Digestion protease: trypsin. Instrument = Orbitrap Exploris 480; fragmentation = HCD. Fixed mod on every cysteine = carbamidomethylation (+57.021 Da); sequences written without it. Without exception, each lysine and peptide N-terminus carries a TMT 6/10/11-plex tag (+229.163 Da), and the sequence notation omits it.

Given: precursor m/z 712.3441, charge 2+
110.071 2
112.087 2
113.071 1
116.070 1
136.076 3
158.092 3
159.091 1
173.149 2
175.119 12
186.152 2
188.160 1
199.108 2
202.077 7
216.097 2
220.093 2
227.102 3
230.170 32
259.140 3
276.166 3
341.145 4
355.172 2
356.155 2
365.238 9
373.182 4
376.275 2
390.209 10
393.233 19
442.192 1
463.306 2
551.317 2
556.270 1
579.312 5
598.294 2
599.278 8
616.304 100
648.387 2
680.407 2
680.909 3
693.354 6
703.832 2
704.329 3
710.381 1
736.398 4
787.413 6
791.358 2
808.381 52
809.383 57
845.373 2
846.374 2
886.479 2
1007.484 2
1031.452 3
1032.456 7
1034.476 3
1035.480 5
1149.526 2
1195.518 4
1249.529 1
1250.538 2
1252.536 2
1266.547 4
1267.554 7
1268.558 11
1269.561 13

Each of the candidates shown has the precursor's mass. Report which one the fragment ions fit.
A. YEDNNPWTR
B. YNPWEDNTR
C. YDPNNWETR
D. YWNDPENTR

Candidate D.

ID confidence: almost certain, 99%
Annotation: 175.119 is y1+, 276.166 is y2+, 390.209 is y3+, 616.304 is y5+, 845.373 is y7+, 1031.452 is y8+, 393.233 is b1+, 579.312 is b2+, 693.354 is b3+, 808.381 is b4+, 1034.476 is b6+, 158.092 is y1-NH3+, 259.140 is y2-NH3+, 373.182 is y3-NH3+, 598.294 is y5-H2O+, 599.278 is y5-NH3+, 791.358 is b4-NH3+, 365.238 is a1+, 551.317 is a2+, 703.832 is prec-NH3++, 199.108 is internal PE-CO, 216.097 is internal NT, 227.102 is internal PE, 341.145 is internal PEN, 442.192 is internal PENT, 112.087 is imm R-NH3, 136.076 is imm Y, 159.091 is imm W, 230.170 is whole tag, 704.329 is prec-NH3++ isotope